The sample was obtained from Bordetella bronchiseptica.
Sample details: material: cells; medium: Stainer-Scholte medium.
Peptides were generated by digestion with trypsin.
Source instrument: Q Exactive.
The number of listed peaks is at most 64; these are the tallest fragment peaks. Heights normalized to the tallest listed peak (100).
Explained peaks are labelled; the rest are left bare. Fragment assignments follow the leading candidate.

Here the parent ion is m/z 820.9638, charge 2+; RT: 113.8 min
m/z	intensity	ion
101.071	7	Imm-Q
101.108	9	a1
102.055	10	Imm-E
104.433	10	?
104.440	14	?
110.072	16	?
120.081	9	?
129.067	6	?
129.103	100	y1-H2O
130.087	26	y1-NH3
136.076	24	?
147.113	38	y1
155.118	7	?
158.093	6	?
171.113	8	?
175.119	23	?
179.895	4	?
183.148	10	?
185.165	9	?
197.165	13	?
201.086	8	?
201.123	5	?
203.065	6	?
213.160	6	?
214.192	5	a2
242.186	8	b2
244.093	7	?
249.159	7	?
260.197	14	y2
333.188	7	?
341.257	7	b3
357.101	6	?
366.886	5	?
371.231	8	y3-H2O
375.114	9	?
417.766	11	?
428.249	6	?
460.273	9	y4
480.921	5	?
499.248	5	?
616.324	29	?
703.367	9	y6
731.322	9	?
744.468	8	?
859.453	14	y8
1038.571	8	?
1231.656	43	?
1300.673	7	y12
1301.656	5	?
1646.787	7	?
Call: KIVAEQLGVNEAEIK
Conf.: 0.99
Also possible: nothing close
Modified residues: none
Theoretical neutral mass: 1639.9145 Da
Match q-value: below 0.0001
From protein: Acyl carrier protein (acpP, Q7WD23)
Residues: 10-24
Organism: Bordetella bronchiseptica
Order not shown by the fragments: K1-I2, A4-L7, G8-V9, N10-E11, A12-E13